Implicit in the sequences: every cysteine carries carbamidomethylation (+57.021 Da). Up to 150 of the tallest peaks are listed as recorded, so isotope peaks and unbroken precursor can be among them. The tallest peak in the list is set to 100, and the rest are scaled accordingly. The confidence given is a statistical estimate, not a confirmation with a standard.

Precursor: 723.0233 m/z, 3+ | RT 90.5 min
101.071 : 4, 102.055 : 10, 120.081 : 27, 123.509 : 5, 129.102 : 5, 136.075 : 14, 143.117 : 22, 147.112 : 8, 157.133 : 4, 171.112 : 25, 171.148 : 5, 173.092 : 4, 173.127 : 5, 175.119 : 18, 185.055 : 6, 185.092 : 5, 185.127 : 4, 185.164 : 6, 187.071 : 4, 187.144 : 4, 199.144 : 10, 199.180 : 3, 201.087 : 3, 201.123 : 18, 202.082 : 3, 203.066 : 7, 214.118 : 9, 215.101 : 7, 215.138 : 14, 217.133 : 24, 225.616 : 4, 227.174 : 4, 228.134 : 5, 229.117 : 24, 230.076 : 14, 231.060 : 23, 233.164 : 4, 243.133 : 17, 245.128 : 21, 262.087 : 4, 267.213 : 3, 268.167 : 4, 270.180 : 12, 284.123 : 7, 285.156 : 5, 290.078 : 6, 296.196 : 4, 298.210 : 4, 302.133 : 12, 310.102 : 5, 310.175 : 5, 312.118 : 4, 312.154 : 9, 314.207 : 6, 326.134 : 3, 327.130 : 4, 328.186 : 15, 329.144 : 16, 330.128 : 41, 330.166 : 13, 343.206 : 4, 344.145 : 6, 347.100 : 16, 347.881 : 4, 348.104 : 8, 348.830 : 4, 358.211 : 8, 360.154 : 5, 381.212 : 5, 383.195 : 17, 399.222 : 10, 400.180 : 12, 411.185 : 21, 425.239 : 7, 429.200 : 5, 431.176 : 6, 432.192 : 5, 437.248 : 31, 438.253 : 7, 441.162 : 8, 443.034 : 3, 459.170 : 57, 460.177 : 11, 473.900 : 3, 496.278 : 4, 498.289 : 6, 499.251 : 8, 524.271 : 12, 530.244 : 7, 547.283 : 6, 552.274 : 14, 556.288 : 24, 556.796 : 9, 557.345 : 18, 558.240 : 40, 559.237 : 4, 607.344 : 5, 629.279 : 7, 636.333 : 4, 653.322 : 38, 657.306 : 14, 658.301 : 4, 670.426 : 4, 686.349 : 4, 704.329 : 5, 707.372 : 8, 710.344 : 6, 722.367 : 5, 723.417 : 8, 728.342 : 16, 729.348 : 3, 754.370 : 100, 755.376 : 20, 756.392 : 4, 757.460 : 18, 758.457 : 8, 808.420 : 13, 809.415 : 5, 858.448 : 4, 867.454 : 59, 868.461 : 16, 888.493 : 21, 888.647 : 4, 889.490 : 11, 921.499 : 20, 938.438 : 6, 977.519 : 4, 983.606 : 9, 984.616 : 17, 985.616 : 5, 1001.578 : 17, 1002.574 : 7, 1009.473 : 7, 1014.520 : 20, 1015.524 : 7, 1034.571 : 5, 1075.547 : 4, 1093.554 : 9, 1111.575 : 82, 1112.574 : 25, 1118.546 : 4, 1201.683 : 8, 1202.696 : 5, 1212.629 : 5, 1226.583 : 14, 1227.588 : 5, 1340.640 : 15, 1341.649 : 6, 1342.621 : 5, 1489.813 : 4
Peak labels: [(175.119, "y1 +R"), (437.248, "y3 +YV"), (552.274, "y4 +D"), (653.322, "y5 +T"), (754.370, "y6 +T"), (867.454, "y7 +L"), (1014.520, "y8 +F"), (1111.575, "y9 +P"), (556.288, "y9(2+)"), (1340.640, "y11 +ND"), (231.060, "b2 +DD"), (330.128, "b3 +V"), (459.170, "b4 +E"), (558.240, "b5 +V"), (657.306, "b6 +V"), (728.342, "b7 +A"), (499.251, "y8-17(2+)"), (1093.554, "y9-18"), (547.283, "y9-18(2+)"), (312.118, "b3-18"), (441.162, "b4-18"), (203.066, "a2"), (302.133, "a3"), (431.176, "a4"), (530.244, "a5"), (143.117, "VA-28 internal"), (171.112, "VA internal"), (171.148, "VV-28 internal"), (187.144, "LT-28 internal"), (199.144, "VV internal"), (201.123, "VE-28 internal"), (202.082, "ND-28 internal"), (214.118, "VN internal"), (215.101, "DV internal"), (215.138, "LT internal"), (217.133, "PF-28 internal"), (229.117, "VE internal"), (230.076, "ND internal"), (245.128, "PF internal"), (270.180, "VVA internal"), (285.156, "AVN internal"), (310.175, "VEV-18 internal"), (326.134, "DVE-18 internal"), (327.130, "NDP internal"), (328.186, "VEV internal"), (329.144, "VND internal"), (344.145, "DVE internal"), (358.211, "PFL internal"), (360.154, "DPF internal"), (399.222, "EVVA internal"), (400.180, "AVND internal"), (102.055, "immonium E"), (120.081, "immonium F"), (136.075, "immonium Y"), (438.253, "y3 iso1"), (460.177, "b4 iso1"), (729.348, "b7 iso1"), (755.376, "y6 iso1"), (868.461, "y7 iso1"), (1015.524, "y8 iso1"), (1112.574, "y9 iso1"), (1341.649, "y11 iso1")]
Matches:
1. DDVEVVAVNDPFLTTDYVR: high, 99%
Modified residues: none | Molecular formula: C96H147N23O34 | Intensity explained: 64% | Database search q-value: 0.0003 | Source protein: Glyceraldehyde-3-phosphate dehydrogenase (AXG93_4666s1030, A0A176W3A2) | Residues: 117-135 | Taxon: Marchantia polymorpha | Order taken from the database: N9-D10, Y17-V18

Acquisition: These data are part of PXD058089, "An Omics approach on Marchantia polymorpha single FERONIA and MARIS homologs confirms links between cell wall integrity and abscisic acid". This sample is of Marchantia polymorpha origin. Sample conditions: run type: fraction series; material: thallus with rhizoids; pooled conditions: Tak-1, Tak-2, Mpfer-1, Mpmri-1; extract: strong cation exchange fractionation; fraction: SCX fraction 5. Protein digestion was performed with trypsin. The spectra come from Q Exactive Plus, and fragmentation was by HCD.